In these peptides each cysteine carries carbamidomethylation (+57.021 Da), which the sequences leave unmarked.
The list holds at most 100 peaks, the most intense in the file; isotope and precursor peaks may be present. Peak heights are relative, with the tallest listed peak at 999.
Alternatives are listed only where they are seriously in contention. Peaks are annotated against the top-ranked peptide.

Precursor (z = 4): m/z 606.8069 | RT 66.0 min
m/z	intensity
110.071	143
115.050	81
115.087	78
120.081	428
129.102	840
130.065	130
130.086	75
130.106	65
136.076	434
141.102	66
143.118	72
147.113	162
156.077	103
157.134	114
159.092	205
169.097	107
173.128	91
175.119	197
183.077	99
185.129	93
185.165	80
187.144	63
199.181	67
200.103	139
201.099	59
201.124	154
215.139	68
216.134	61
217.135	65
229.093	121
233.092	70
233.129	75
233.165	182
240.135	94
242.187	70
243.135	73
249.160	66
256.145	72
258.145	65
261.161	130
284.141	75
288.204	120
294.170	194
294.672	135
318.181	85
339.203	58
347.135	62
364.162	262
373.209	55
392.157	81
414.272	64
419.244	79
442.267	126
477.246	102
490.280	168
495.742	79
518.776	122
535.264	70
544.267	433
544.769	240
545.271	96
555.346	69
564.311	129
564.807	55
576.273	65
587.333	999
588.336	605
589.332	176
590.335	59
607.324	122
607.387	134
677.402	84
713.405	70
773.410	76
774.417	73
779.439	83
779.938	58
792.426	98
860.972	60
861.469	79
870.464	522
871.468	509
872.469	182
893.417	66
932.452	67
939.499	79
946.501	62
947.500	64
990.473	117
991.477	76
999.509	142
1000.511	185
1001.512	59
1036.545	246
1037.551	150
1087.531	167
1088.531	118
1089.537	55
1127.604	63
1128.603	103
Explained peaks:
175.119: y1 +R
288.204: y2 +L
564.311: y4 +FE
677.402: y5 +L
339.203: y5 2+
792.426: y6 +D
939.499: y7 +F
1036.545: y8 +P
518.776: y8 2+
200.103: b2 +AQ
183.077: b2-NH3
110.071: immonium H
120.081: immonium F
136.076: immonium Y
1037.551: y8 iso1
Best candidate: AQEQGVM(ox)HYISKPFDLFELR
Probability correct: 0.90
Modifications: oxidation on M7
Formula: C110H166N28O32S
Explained intensity: 18%
Backbone bonds with an ion: 8 of 19
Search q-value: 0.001
Observed mass: 2423.198 Da
Residues the ladder does not order: A1-Q2, E3-K12, F17-E18
Probable co-eluting peptide: GGGGYLAIKEPWPAMLR (3+, m/z 605.99): b2 115.050, b4 229.093, b5 392.157, y3 419.244, y4 490.280, y5 587.333, y6 773.410, y7 870.464, b10 946.501, y8 999.509, y9 1127.604

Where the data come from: The peptides come from proteins digested with trypsin. Spectra from Orbitrap Exploris 480, fragmentation method HCD.